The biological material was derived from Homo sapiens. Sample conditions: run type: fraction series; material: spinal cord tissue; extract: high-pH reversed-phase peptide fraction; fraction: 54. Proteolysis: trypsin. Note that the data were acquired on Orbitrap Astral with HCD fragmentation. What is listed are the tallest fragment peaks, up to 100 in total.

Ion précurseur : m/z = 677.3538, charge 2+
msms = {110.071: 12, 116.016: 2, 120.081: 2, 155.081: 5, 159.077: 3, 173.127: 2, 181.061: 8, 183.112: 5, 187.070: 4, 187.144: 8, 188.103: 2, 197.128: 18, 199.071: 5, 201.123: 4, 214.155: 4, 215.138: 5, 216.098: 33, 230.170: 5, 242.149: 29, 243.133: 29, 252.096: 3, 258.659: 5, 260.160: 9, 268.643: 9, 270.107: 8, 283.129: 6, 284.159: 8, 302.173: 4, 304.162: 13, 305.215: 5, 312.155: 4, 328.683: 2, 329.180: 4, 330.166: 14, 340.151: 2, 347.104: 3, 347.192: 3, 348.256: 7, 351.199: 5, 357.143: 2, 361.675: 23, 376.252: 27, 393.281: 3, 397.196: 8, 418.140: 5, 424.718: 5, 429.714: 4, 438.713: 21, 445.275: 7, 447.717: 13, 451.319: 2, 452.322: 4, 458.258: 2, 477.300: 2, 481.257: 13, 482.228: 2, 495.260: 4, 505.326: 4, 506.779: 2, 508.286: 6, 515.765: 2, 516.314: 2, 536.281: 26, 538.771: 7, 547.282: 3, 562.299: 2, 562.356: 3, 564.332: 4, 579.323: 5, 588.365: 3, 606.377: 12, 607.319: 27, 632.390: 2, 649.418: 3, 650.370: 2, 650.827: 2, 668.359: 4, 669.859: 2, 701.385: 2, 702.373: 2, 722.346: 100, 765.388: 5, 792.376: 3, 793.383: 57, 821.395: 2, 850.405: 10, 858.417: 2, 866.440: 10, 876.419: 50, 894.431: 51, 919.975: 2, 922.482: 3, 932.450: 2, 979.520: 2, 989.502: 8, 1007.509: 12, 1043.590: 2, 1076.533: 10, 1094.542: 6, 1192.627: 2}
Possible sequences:
1. [TMTpro]-AC[Carbamidomethyl]ADATLSQI (prob. 99%)
Calculated monoisotopic mass: 1352.6931 Da | Explained intensity: 67% | Bonds covered: 8 of 9 | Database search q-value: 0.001 | Protein: Guanine nucleotide-binding protein G(I)/G(S)/G(T) subunit beta-1 (GNB1, P62873) | Organism: Homo sapiens | Peptide ends: one end was not made by the enzyme
Peaks accounted for:
159.077  int AD-CO
173.127  int LS-CO
183.112  int LS-H2O
187.070  int AD
187.144  int TL-CO
188.103  int SQ-CO
197.128  int TL-H2O
201.123  int LS
215.138  int TL
216.098  int SQ
242.149  y2-H2O
243.133  y2-NH3
260.160  y2
284.159  int TLS-H2O
302.173  int TLS
305.215  intact tag
329.180  y3-H2O
330.166  y3-NH3
347.104  int C[Carbamidomethyl]AD
347.192  y3
348.256  a1
376.252  b1
418.140  int C[Carbamidomethyl]ADA
508.286  a2
536.281  b2
579.323  a3
607.319  b3
722.346  b4
765.388  a5
793.383  b5
866.440  a6
876.419  b6-H2O
894.431  b6
979.520  a7
989.502  b7-H2O
1007.509  b7
1076.533  b8-H2O
1094.542  b8